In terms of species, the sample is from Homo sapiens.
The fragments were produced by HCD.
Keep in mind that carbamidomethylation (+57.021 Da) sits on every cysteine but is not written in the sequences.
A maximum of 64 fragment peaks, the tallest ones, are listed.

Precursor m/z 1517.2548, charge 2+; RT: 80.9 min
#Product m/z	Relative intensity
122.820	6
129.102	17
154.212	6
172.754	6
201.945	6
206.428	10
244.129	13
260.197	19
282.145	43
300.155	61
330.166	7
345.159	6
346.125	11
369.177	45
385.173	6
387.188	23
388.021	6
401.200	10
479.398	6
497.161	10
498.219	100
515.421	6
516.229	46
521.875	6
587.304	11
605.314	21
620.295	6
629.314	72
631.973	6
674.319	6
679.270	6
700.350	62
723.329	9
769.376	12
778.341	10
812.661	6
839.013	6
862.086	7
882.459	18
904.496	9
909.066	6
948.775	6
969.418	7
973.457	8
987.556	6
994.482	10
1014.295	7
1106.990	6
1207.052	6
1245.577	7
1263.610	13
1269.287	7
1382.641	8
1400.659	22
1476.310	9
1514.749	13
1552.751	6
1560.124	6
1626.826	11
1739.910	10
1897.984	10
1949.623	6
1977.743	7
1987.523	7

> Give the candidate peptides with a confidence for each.
(ac)-ASVSELACIYSALILHDDEVTVTEDKI
Conf.: very strong, 99%
Runners-up: none close

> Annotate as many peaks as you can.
{"244.129": "int DK", "260.197": "y2", "282.145": "b3-H2O", "300.155": "b3", "330.166": "int SEL", "345.159": "int LAC", "346.125": "int TED", "369.177": "b4-H2O", "387.188": "b4", "401.200": "int SELA", "497.161": "int HDDE", "498.219": "b5-H2O", "516.229": "b5", "587.304": "y5-H2O", "605.314": "y5", "629.314": "b6", "700.350": "b7", "904.496": "y8", "973.457": "b9", "1245.577": "y11-H2O", "1263.610": "y11", "1382.641": "y12-H2O", "1400.659": "y12", "1626.826": "y14", "1739.910": "y15", "1897.984": "y17"}

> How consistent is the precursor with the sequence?
The error is +1.7 ppm, given a calculated m/z of 1517.2523.

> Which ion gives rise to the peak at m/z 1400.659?
m/z 1400.659 is y12: the last 12 residues (HDDEVTVTEDKI), charge 1+.

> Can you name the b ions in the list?
b3, b4, b5, b6, b7 and b9.